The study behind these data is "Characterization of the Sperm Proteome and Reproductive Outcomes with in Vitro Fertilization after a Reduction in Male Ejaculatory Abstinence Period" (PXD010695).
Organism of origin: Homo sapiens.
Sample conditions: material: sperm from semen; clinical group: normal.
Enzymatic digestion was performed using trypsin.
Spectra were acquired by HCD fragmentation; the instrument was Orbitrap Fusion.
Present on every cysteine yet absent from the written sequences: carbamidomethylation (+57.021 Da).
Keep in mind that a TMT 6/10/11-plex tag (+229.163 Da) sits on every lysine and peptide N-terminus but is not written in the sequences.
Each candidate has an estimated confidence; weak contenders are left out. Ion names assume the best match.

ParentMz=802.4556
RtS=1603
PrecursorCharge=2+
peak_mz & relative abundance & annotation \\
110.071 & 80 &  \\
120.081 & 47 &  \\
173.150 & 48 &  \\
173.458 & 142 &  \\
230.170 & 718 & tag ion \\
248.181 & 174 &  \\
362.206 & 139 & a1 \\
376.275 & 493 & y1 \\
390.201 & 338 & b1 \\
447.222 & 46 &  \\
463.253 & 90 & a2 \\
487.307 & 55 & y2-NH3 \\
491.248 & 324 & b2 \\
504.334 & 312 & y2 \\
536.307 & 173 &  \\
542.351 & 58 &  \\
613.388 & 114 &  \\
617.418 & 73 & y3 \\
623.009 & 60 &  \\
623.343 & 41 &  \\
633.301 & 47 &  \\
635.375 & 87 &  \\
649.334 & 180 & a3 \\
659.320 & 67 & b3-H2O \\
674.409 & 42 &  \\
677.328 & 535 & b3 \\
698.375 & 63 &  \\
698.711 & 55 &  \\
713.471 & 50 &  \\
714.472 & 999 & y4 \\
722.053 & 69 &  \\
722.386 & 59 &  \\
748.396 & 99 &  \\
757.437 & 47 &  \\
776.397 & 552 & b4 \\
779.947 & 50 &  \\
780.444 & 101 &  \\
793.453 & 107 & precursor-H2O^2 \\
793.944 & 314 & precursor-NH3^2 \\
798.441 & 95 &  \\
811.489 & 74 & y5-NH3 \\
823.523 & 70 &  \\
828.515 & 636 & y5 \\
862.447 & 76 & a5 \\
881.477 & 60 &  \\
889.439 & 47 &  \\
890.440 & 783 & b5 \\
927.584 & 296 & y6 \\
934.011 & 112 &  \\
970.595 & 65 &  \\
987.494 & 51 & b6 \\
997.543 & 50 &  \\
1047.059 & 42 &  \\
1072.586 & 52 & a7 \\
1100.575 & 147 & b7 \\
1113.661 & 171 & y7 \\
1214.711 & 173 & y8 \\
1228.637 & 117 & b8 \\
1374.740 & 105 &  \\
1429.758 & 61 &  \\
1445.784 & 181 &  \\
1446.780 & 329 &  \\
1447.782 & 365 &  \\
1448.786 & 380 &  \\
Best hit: CTWVNPLQK
Estimated confidence: 0.99
Lower-ranked matches: -
PTMs: only the fixed ones
Error: +0.5 ppm
Intensity explained: 68%
Backbone bonds with an ion: 8 of 8
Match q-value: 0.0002
Protein match: Radial spoke head protein 6 homolog A (RSPH6A, Q9H0K4)
Species: Homo sapiens
Stretches of unproven order: none